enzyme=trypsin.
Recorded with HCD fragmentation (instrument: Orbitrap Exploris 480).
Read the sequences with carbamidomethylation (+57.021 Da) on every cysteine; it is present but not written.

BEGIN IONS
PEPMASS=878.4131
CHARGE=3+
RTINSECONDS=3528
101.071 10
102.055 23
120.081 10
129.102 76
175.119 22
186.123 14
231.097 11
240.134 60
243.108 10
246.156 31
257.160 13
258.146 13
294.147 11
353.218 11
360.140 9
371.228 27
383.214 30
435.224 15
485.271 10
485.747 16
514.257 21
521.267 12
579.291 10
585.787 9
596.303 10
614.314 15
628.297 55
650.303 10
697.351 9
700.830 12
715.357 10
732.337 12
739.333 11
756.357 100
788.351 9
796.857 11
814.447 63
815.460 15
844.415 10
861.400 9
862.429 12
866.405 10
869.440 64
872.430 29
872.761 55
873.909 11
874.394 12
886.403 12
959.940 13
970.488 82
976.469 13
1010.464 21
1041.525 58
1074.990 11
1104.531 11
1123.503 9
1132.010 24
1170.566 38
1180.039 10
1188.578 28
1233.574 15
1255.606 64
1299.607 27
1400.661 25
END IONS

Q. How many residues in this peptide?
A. Peptide length = 22 residues.

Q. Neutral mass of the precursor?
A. From (m/z − 1.00728) × 3 we get 2632.217 Da.

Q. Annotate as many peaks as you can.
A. Imm-Q 101.07, a1 102.06, Imm-F 120.08, y1 175.12, internal ET 231.10, b2-H2O 240.13, internal NQ 243.11, y2 246.16, b2 258.15, b3-H2O 353.22, internal ETE 360.14, b3 371.23, y3 383.21, y7^2 435.22, b4 485.27, y8^2 485.75, y4 514.26, y9^2 521.27, y10^2 585.79, b5-H2O 596.30, b5 614.31, y5 628.30, y11^2 650.30, b6-H2O 697.35, y12^2 700.83, b6 715.36, b12^2 732.34, y6-NH3 739.33, y6 756.36, b13-NH3^2 788.35, b13^2 796.86, b7-H2O 844.42, b7 862.43, y7 869.44, b15-NH3^2 874.39, y15^2 886.40, y16^2 959.94, y8 970.49, b8 976.47, y17^2 1010.46, y9 1041.53, y18^2 1074.99, b9 1104.53, y19^2 1132.01, y10 1170.57, y20-NH3^2 1180.04, b10 1233.57, y11 1299.61, y12 1400.66

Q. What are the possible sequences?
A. EKLNETFNQETEEATLQNMHAR, 0.99

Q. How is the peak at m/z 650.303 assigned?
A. Ion y11^2 is the peak at m/z 650.303: the last 11 residues (EEATLQNMHAR), charge 2+.

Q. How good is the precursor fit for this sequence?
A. Since the calculated m/z is 878.4135, the error works out to -0.5 ppm.

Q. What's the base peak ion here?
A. m/z 756.357, ion y6, the last 6 residues (QNMHAR), charge 1+.

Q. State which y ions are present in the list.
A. y1, y2, y3, y4, y5, y6, y7, y8, y9, y10, y11, y12, y15, y16, y17, y18 and y19.